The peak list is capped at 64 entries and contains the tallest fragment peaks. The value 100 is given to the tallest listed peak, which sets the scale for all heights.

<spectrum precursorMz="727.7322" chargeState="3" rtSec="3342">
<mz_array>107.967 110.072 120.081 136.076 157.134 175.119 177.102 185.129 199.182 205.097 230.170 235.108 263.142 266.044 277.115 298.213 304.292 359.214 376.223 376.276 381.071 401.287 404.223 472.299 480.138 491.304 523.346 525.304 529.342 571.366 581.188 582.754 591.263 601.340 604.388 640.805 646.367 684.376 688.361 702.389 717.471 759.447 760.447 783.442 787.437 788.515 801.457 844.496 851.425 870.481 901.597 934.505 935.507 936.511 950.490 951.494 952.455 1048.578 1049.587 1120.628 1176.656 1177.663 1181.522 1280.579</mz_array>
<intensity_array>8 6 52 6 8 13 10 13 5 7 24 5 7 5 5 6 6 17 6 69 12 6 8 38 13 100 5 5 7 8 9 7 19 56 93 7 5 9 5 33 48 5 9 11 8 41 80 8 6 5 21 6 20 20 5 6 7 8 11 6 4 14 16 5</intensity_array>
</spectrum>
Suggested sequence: (tmt)-ELETVC(triox)NDVLALLDK(tmt) (prob. 90%)
Formula: C88[13C]8H163N19[15N]2O33S
Error: +4.4 ppm
Share of listed intensity explained: 66%
From protein: 14-3-3 protein eta (Ywhah, P68511)
Residues: 92-106
Species: Rattus norvegicus
Observed mass: 2180.175 Da
Order taken from the database: N7-D8
Peaks accounted for:
* 157.134 = internal LA-CO
* 185.129 = internal LA
* 230.170 = cleaved tag
* 266.044 = internal C(triox)N
* 298.213 = internal LAL
* 359.214 = b1
* 376.276 = y1
* 381.071 = internal C(triox)ND
* 472.299 = b2
* 480.138 = internal VC(triox)ND
* 491.304 = y2
* 601.340 = b3
* 604.388 = y3
* 684.376 = b4-H2O
* 702.389 = b4
* 717.471 = y4
* 783.442 = b5-H2O
* 788.515 = y5
* 801.457 = b5
* 901.597 = y6
* 952.455 = b6
* 1181.522 = b8
* 1280.579 = b9

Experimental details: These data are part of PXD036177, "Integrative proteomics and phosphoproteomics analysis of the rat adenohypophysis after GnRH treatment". Taxon: Rattus norvegicus. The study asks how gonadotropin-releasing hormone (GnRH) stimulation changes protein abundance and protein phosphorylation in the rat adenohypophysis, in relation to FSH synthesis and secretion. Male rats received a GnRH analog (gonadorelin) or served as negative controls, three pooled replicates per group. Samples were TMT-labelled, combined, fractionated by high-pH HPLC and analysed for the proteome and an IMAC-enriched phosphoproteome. Conditions of this sample: material: adenohypophysis; multiplexed conditions: negative control and GnRH (gonadorelin) treated. Peptides were produced with trypsin as the protease. Peptides were fragmented with HCD and the spectra were recorded on Q Exactive HF.